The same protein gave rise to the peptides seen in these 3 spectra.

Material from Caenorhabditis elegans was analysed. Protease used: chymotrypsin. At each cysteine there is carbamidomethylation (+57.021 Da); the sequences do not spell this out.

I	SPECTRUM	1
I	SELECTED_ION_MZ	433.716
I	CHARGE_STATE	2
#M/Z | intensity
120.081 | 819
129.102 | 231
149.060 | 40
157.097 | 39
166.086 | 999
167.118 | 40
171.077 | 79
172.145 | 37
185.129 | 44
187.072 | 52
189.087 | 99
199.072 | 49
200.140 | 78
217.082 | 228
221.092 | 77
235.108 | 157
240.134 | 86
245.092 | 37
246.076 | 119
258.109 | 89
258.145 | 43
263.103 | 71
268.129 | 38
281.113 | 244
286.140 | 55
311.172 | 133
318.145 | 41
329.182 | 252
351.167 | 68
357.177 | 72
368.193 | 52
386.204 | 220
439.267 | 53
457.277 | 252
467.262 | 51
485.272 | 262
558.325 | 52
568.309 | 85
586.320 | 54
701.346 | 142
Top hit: KAEGVTDF
Confidence in the match: 99%
Interpreted peaks: 120.081 [F immonium] | 129.102 [internal-GV-CO] | 157.097 [internal-GV] | 166.086 [y1+] | 172.145 [a2+] | 187.072 [internal-EG] | 189.087 [internal-TD-CO] | 199.072 [internal-TD-H2O] | 200.140 [b2+] | 217.082 [internal-TD] | 240.134 [internal-GVT-H2O] | 258.109 [internal-AEG] | 258.145 [internal-GVT] | 263.103 [y2-H2O+] | 268.129 [internal-EGV-H2O] | 281.113 [y2+] | 286.140 [internal-EGV] | 311.172 [b3-H2O+] | 329.182 [b3+] | 357.177 [internal-AEGV] | 368.193 [b4-H2O+] | 386.204 [b4+] | 457.277 [a5+] | 467.262 [b5-H2O+] | 485.272 [b5+] | 558.325 [a6+] | 568.309 [b6-H2O+] | 586.320 [b6+] | 701.346 [b7+]

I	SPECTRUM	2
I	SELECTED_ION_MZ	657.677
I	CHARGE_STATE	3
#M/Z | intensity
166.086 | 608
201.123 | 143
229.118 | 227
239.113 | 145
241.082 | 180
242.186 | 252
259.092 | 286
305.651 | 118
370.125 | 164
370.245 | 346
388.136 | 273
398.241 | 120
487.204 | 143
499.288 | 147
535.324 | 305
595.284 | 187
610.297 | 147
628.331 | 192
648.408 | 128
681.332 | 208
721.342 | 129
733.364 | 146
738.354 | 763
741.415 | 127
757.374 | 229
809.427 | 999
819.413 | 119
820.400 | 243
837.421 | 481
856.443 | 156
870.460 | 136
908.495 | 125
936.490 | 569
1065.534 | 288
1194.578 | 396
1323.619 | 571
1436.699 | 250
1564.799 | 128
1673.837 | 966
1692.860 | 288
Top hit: NKTHEAGVVEEEIKQIF
Confidence in the match: 99%
Interpreted peaks: 166.086 [y1+] | 201.123 [internal-VE-CO] | 229.118 [internal-VE] | 239.113 [internal-TH] | 241.082 [internal-EE-H2O] | 242.186 [internal-IK] | 259.092 [internal-EE] | 305.651 [b5++] | 370.125 [internal-EEE-H2O] | 370.245 [internal-IKQ] | 388.136 [internal-EEE] | 487.204 [internal-VEEE] | 499.288 [internal-EIKQ] | 535.324 [y4+] | 610.297 [b5+] | 648.408 [y5+] | 681.332 [b6+] | 738.354 [b7+] | 809.427 [a8+] | 819.413 [b8-H2O+] | 820.400 [b8-NH3+] | 837.421 [b8+] | 908.495 [a9+] | 936.490 [b9+] | 1065.534 [b10+] | 1194.578 [b11+] | 1323.619 [b12+] | 1436.699 [b13+] | 1564.799 [b14+] | 1692.860 [b15+]

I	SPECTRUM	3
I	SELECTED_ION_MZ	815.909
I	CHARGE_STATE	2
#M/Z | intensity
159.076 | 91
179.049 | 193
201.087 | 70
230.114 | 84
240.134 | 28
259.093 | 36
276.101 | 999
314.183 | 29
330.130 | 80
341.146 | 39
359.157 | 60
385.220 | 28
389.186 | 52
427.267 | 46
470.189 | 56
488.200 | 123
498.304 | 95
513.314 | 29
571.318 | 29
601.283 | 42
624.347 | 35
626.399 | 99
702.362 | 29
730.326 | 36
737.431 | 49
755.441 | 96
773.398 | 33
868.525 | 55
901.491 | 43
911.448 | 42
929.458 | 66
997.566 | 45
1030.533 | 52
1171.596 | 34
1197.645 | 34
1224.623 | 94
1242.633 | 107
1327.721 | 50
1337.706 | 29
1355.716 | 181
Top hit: SAAEEIEKAGGKALPC
Confidence in the match: 99%
Interpreted peaks: 159.076 [b2+] | 179.049 [y1+] | 201.087 [internal-AE] | 230.114 [b3+] | 259.093 [internal-EE] | 276.101 [y2+] | 314.183 [internal-KAGG] | 330.130 [internal-AEE] | 341.146 [b4-H2O+] | 359.157 [b4+] | 389.186 [y3+] | 470.189 [b5-H2O+] | 488.200 [b5+] | 601.283 [b6+] | 702.362 [y7+] | 730.326 [b7+] | 773.398 [y8+] | 901.491 [y9+] | 911.448 [b9-H2O+] | 929.458 [b9+] | 1030.533 [y10+] | 1171.596 [b12+] | 1224.623 [b13-H2O+] | 1242.633 [b13+] | 1327.721 [a14+] | 1337.706 [b14-H2O+] | 1355.716 [b14+]

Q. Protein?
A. Hydroxysteroid dehydrogenase-like protein 2 (dhs-6, Q09979).

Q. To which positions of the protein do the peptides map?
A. SAAEEIEKAGGKALPC (55-70), KAEGVTDF (251-258), NKTHEAGVVEEEIKQIF (294-310).

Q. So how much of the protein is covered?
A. 10% of the sequence (41 out of 418 residues).